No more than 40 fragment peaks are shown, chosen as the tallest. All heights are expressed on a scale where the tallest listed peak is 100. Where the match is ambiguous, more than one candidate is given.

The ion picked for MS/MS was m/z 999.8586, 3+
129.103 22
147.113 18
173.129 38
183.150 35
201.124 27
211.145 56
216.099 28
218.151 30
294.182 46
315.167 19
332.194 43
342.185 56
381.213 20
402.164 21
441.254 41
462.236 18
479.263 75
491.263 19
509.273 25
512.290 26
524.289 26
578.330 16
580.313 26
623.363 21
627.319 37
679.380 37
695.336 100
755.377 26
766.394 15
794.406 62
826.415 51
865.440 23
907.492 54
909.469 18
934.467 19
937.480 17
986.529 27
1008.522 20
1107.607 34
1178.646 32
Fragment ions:
| m/z | ion |
|---|---|
| 147.113 | y1+ |
| 218.151 | y2+ |
| 332.194 | y3+ |
| 479.263 | y4+ |
| 578.330 | y5+ |
| 679.380 | y6+ |
| 794.406 | y7+ |
| 907.492 | y8+ |
| 1107.607 | y10+ |
| 1178.646 | y11+ |
| 986.529 | y19++ |
| 201.124 | b2+ |
| 129.103 | y1-H2O+ |
| 315.167 | y3-NH3+ |
| 462.236 | y4-NH3+ |
| 524.289 | b5-H2O+ |
| 623.363 | b6-H2O+ |
| 937.480 | b10-H2O+ |
| 1008.522 | b11-H2O+ |
| 173.129 | a2+ |
| 183.150 | internal PI-CO |
| 211.145 | internal PI |
| 216.099 | internal SQ |
| 294.182 | internal PPV |
| 342.185 | internal PIM |
| 381.213 | internal PPVS |
| 402.164 | internal SQAD |
| 441.254 | internal VPIM |
| 509.273 | internal PPVSQ |
| 512.290 | internal PIMVA |
| 580.313 | internal PPVSQA |
| 627.319 | internal PIMVAD |
Peptide call: TVPIMVADGAAPPVSQADVASILDTVFNAK - 90%
Modified residues: none
Elemental formula: C133H217N33O43S
Calculated monoisotopic mass: 2996.5529 Da
Error: +0.4 ppm
Cleavages seen: 12 of 29
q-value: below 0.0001
Order taken from the database: T1-V2, P3-A11, P12-V19, S21-I22

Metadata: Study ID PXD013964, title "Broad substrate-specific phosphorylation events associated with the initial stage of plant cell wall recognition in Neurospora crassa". The sample was prepared from Neurospora crassa. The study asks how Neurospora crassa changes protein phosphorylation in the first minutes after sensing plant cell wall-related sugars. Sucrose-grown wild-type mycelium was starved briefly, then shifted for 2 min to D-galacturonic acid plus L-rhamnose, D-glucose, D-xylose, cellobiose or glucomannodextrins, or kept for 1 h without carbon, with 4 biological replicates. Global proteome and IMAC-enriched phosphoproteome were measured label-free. Conditions of this sample: strain: FGSC 2489; genotype: wild type; medium: Vogel's salts, pre-grown on 2% sucrose; treatment: cellobiose; dose: 0.5%; time: 2 minute. The proteins had been digested by trypsin. Data were collected on Q Exactive.